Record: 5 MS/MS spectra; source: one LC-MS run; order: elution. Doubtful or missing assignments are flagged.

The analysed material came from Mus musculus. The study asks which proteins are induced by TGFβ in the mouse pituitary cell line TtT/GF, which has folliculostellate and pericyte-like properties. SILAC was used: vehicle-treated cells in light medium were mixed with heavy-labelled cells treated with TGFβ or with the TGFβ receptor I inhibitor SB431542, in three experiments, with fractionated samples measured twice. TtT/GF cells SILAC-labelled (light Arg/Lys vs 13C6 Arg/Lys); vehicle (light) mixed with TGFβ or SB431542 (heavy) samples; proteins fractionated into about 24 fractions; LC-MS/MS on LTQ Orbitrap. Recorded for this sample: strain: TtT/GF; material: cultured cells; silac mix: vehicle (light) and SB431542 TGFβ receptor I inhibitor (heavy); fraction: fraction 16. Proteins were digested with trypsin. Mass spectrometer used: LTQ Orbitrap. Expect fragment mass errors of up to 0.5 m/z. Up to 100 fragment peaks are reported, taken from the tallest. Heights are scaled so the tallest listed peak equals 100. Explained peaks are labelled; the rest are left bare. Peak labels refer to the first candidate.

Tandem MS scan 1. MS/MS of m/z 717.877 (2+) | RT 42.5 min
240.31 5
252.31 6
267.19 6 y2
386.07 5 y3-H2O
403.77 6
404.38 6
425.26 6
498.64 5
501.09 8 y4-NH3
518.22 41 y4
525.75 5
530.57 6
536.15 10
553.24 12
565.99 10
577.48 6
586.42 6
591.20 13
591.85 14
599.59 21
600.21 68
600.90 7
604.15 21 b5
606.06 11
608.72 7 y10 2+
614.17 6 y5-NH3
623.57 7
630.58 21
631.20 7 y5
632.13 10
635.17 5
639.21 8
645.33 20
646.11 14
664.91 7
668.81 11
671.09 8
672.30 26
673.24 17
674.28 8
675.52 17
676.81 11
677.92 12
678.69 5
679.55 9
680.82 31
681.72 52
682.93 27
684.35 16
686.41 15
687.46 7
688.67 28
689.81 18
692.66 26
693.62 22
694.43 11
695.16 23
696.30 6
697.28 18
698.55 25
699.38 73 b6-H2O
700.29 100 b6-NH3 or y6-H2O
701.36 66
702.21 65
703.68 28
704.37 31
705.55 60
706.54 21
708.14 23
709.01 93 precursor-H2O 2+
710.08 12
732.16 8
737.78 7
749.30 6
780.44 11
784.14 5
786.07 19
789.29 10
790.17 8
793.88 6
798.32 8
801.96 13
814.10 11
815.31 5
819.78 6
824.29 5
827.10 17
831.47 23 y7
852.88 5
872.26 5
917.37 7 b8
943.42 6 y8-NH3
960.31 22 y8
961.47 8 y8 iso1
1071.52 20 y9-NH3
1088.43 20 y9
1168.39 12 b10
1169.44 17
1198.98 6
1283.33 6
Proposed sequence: AFQQEISLNHNK(+6), probability 99%
PTMs: a heavy SILAC label on K12
Explained intensity: 28%
Order not shown by the fragments: A1-F2, I6-S7, N9-H10, N11-K12

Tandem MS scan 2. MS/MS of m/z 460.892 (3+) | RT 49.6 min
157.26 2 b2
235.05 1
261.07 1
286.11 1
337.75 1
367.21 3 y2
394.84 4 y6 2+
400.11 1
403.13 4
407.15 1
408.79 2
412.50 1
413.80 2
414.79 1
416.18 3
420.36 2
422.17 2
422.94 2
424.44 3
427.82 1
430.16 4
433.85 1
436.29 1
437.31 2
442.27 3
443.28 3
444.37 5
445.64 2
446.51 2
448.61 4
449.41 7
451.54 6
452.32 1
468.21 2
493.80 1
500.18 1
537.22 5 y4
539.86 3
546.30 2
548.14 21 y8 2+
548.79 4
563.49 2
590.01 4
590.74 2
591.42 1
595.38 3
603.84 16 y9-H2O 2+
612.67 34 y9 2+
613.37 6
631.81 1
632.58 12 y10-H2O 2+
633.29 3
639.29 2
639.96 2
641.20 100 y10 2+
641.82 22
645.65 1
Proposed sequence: VGEC(cam)FNHAVWR(+6), probability 99%
PTMs: carbamidomethylation on C4 and a heavy SILAC label on R11
Explained intensity: 60%
Order not shown by the fragments: C4-F5, N6-H7, A8-V9, W10-R11

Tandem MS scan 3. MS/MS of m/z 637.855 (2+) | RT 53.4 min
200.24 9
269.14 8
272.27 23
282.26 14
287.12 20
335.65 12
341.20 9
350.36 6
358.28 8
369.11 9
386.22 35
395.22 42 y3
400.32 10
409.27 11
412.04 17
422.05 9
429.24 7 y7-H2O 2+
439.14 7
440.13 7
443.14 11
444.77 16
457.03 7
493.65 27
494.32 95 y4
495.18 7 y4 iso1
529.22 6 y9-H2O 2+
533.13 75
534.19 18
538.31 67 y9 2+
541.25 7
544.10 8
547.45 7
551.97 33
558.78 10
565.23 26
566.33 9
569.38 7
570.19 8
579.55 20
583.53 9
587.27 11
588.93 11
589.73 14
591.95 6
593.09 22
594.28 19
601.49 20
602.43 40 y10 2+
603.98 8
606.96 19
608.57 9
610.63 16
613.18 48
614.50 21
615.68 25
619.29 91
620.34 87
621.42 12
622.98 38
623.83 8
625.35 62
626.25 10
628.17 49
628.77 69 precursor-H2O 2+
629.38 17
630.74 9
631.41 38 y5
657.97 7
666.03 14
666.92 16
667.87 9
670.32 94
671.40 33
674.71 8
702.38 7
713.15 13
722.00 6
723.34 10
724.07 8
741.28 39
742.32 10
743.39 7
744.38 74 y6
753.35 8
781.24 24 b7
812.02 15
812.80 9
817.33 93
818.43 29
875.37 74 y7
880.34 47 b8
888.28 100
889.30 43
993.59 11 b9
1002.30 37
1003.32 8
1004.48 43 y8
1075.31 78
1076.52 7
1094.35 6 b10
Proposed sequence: AQAEMLHVLTR(+6), probability 99%
PTMs: a heavy SILAC label on R11
Explained intensity: 26%
Order not shown by the fragments: none

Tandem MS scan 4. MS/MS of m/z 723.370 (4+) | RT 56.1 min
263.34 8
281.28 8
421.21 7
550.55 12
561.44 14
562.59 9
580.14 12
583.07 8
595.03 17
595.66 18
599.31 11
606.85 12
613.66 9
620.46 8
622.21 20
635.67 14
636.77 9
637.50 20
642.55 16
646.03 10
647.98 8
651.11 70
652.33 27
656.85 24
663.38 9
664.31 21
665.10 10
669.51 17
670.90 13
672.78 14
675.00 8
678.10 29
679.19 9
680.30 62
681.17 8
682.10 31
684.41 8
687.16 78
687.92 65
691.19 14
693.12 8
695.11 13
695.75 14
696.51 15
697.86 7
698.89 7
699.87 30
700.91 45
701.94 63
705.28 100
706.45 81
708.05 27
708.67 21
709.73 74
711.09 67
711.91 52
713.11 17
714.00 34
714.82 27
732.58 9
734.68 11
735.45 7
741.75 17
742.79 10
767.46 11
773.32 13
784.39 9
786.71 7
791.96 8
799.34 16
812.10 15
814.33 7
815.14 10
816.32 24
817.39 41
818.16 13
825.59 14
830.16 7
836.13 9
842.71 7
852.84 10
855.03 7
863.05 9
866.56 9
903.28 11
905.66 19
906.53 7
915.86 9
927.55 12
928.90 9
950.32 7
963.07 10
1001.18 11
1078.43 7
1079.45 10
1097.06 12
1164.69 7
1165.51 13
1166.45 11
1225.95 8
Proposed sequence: none found

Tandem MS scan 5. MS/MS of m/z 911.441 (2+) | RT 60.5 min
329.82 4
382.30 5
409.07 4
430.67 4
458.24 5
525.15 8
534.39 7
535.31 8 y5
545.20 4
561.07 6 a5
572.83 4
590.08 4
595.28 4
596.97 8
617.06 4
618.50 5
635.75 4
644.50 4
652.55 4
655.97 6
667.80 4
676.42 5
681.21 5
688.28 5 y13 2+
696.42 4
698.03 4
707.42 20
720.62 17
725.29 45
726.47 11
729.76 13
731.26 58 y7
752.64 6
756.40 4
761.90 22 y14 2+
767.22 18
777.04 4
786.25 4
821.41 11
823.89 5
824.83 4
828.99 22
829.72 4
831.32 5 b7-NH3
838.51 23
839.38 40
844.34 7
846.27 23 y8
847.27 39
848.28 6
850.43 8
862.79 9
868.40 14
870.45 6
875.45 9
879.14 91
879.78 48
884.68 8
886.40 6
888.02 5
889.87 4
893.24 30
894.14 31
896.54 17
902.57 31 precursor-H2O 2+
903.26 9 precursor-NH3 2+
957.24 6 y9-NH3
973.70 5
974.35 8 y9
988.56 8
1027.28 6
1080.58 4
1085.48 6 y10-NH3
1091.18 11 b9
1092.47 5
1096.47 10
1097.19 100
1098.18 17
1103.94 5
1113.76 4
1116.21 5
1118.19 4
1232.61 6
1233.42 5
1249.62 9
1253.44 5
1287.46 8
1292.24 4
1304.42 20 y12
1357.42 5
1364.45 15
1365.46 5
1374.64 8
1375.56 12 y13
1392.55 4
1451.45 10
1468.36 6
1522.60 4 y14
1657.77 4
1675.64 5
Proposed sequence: LWM(ox)AAMQQDPVASSHK(+6), probability 70% or LWMAAM(ox)QQDPVASSHK(+6), probability 30%
The fragments leave the site open.